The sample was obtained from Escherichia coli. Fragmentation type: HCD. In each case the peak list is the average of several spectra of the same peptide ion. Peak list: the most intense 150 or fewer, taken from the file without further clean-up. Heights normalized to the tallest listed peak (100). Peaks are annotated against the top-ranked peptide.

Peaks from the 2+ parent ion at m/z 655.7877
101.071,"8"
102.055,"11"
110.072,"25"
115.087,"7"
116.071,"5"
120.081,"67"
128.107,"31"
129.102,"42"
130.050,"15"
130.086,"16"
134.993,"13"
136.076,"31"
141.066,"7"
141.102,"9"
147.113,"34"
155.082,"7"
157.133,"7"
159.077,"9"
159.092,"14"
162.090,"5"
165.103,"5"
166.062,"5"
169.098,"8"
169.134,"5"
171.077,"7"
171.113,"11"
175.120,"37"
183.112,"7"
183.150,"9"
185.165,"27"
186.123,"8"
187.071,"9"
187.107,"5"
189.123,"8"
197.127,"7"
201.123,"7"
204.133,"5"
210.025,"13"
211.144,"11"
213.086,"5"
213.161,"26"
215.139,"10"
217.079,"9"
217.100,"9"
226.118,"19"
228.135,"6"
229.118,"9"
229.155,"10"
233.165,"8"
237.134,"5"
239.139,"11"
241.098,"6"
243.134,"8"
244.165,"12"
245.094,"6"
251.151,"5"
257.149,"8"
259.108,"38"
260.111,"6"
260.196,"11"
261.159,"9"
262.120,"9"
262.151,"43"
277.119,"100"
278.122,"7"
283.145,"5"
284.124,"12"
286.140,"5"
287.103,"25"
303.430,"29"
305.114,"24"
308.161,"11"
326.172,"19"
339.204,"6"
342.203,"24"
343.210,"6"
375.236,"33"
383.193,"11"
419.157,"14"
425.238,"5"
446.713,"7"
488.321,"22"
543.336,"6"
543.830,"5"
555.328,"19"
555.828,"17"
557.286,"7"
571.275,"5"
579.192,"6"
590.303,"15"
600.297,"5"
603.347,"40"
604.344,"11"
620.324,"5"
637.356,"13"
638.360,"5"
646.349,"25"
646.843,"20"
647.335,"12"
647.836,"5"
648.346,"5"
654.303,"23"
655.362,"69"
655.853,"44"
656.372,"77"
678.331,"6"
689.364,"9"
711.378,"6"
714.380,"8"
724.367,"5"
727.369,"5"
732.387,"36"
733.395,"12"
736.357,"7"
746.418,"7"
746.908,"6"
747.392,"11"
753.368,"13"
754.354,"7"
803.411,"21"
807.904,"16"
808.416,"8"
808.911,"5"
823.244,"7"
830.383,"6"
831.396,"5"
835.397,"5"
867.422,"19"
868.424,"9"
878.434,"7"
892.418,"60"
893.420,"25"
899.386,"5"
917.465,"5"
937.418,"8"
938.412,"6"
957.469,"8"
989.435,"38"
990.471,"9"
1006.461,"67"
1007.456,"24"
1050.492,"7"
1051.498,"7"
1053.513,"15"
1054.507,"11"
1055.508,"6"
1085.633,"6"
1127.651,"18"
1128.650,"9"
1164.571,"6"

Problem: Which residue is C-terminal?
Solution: Arginine, i.e. R.

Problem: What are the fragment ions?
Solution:
* 102.055 = E immonium
* 120.081 = F immonium
* 130.050 = a_1
* 175.120 = y_1
* 262.151 = y_2
* 277.119 = a_2
* 278.122 = a_2 isotope
* 287.103 = b_2-H2O
* 305.114 = b_2
* 342.203 = int DII
* 343.210 = int DII isotope
* 375.236 = y_3
* 419.157 = b_3
* 446.713 = y_7++
* 488.321 = y_4
* 579.192 = b_4
* 603.347 = y_5
* 604.344 = y_5 isotope
* 714.380 = y_6-H2O
* 732.387 = y_6
* 733.395 = y_6 isotope
* 892.418 = y_7
* 893.420 = y_7 isotope
* 989.435 = y_8-NH3
* 1006.461 = y_8
* 1007.456 = y_8 isotope

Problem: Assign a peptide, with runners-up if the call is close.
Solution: {"(ac)-DFNC(cam)EDIISR": 0.99}

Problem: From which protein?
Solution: 3-oxoacyl-[acyl-carrier-protein] synthase 2 (fabF, P0AAI5), residues 56 to 65.

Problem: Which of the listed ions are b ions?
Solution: b2, b3 and b4.

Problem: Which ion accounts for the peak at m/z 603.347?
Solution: The peak at m/z 603.347 comes from y_5, that is, the last 5 residues (DIISR), charge 1+.